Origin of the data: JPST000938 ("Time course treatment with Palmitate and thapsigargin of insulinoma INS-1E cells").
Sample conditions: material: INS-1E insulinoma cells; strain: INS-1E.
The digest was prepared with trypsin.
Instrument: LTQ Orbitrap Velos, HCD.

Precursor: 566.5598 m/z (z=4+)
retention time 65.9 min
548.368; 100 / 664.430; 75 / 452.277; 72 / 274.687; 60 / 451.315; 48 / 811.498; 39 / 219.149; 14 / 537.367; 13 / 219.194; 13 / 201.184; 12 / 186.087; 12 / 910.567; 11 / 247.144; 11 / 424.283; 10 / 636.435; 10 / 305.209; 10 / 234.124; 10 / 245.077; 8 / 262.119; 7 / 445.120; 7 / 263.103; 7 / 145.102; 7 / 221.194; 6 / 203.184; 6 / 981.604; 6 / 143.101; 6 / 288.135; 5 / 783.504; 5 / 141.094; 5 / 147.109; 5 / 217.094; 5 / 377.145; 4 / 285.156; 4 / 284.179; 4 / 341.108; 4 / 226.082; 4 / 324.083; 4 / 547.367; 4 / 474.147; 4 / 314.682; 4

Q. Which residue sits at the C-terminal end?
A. Lysine, written K.

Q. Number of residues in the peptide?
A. 14 residues long.

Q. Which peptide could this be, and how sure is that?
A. {"[iTRAQ8plex]-FLVFVANFDENDPK[iTRAQ8plex]": 0.99}

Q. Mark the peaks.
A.
186.087 → internal AN
219.149 → internal VF-CO
234.124 → internal NF-CO
245.077 → internal DE
247.144 → internal VF
262.119 → internal NF
263.103 → internal FD
274.687 → y_2++
285.156 → internal VAN
305.209 → intact tag
377.145 → internal NFD
424.283 → a_1
451.315 → y_1
452.277 → b_1
474.147 → internal DEND
537.367 → a_2
548.368 → y_2
636.435 → a_3
664.430 → b_3
783.504 → a_4
811.498 → b_4
910.567 → b_5
981.604 → b_6

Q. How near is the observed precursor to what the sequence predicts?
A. Compared with the calculated m/z (566.5609), the error amounts to -2.0 ppm.